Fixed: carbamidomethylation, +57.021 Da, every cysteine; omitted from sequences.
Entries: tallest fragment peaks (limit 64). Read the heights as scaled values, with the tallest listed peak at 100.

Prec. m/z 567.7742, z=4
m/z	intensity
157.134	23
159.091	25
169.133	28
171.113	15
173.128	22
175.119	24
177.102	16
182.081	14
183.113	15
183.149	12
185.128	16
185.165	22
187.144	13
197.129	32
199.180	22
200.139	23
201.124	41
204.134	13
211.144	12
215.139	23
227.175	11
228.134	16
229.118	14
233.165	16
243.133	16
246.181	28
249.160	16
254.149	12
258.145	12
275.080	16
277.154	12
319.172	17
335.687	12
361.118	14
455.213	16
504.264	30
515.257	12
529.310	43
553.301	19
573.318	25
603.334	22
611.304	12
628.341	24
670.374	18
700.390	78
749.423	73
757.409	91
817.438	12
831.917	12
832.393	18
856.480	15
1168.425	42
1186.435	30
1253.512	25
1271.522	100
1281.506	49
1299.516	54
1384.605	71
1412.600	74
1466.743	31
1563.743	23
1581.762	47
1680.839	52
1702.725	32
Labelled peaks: 1271.52 = a13+ | 757.41 = y7+ | 700.39 = y6+ | 1412.60 = b14+ | 1384.61 = a14+ | 1299.52 = b13+ | 1680.84 = y16+ | 1281.51 = b13-H2O+ | 1581.76 = y15+ | 1168.43 = b12-H2O+ | 1186.44 = b12+ | 504.26 = y4+ | 246.18 = y2+ | 1563.74 = y15-H2O+ | 603.33 = y5+ | 275.08 = b3+ | 455.21 = internal PVEE | 856.48 = y8+ | 361.12 = internal CEA | 831.92 = y16-H2O++ | 254.15 = internal VGP
Leading candidate: GGCEAIVDTGTSLLVGPVEEVK and a calcium ion in place of two protons (+37.947 Da), position not fixed by the fragments (90%)
Measured neutral mass: 2267.068 Da

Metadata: The material is from Mus musculus. For digestion, trypsin was used. Spectra were acquired on timsTOF. Where isotope peaks gave a fragment's charge, it was converted to its singly charged m/z.